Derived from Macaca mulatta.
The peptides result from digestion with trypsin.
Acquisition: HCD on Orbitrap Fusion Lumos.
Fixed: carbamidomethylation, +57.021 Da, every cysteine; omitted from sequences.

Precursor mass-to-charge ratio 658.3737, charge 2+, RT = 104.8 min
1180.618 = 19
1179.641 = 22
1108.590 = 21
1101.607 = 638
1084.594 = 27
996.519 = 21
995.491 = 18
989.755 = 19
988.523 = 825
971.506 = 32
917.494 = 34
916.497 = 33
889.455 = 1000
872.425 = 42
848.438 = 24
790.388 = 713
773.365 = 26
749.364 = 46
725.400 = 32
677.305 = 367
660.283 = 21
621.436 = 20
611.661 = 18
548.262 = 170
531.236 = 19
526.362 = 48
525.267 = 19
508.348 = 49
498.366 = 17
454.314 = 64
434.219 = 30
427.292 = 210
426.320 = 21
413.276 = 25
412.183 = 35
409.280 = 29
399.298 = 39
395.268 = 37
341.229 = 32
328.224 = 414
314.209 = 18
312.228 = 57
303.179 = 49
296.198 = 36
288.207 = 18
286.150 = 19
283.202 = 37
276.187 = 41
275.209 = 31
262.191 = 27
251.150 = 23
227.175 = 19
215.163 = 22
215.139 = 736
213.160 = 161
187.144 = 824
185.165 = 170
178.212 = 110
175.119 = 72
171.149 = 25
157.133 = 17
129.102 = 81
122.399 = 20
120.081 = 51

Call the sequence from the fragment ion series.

Precursor: m/z 658.3737; charge: 2+; neutral mass: 1314.733 Da.

Starting from water plus a proton (19.018), the y series reads from the C-terminus:
y1 175.119: +156.101 = R
y2 303.179: +128.060 = Q
y3 434.219: +131.040 = M
y4 548.262: +114.043 = N
y5 677.305: +129.043 = E
y6 790.388: +113.083 = L/I
y7 889.455: +99.067 = V
y8 988.523: +99.068 = V
y9 1101.607: +113.084 = L/I
Delta mass, final y ion to intact peptide (MH+): 214.13 = a gap that may be L/I + T (this step gives no order)

b ladder, read from the N-terminal end, beginning with a proton (1.007):
b2 215.139: +214.132 = a gap that may be L/I + T (this step gives no order)
b3 328.224: +113.085 = L/I
b4 427.292: +99.068 = V
b5 526.362: +99.070 = V

That gives <214.132>LVVLENMQR; these steps do not settle the rest. L = Leu or Ile.

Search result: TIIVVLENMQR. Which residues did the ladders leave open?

TI weighs 214.132, for the gap of 214.132.
Total: 1314.733 Da calculated, 1314.733 Da from the precursor.

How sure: secure
Assigned peaks: 175.119 = y1, 185.165 = int(IV-CO), 187.144 = a2, 213.160 = int(IV), 215.139 = b2, 227.175 = int(II), 286.150 = y2-NH3, 303.179 = y2, 312.228 = int(IVV), 328.224 = b3, 399.298 = a4, 409.280 = b4-H2O, 427.292 = b4, 434.219 = y3, 498.366 = a5, 508.348 = b5-H2O, 526.362 = b5, 531.236 = y4-NH3, 548.262 = y4, 621.436 = b6-H2O, 660.283 = y5-NH3, 677.305 = y5, 773.365 = y6-NH3, 790.388 = y6, 872.425 = y7-NH3, 889.455 = y7, 971.506 = y8-NH3, 988.523 = y8, 1101.607 = y9